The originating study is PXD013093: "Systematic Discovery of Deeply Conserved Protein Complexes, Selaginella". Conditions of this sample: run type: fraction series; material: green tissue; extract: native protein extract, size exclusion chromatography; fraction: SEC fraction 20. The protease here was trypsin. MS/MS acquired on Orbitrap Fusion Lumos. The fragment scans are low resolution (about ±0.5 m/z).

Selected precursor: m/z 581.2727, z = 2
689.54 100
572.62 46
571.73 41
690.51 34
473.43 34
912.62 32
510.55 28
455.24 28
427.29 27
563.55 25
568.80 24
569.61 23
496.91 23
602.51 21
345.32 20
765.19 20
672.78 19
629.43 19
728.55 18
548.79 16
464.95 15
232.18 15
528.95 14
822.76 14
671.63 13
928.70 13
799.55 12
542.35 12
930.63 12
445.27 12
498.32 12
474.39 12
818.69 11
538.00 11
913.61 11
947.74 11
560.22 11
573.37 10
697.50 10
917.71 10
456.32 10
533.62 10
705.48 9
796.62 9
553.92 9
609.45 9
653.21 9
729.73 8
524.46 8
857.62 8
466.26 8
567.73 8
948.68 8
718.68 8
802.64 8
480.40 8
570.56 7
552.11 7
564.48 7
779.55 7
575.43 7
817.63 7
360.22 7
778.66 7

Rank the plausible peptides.
EDDISEQIGR (confidence 0.99)

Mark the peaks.
232.18: y_2
345.32: y_3
602.51: y_5
689.54: y_6
802.64: y_7
917.71: y_8
360.22: b_3
560.22: b_5
817.63: b_7
930.63: b_8
455.24: b_4-H2O
542.35: b_5-H2O
799.55: b_7-H2O
912.62: b_8-H2O
445.27: a_4
473.43: y_4 or b_4
572.62: precursor-H2O++
456.32: b_4-H2O M+1
690.51: y_6 M+1
913.61: b_8-H2O M+1

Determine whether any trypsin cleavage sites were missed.
No missed sites.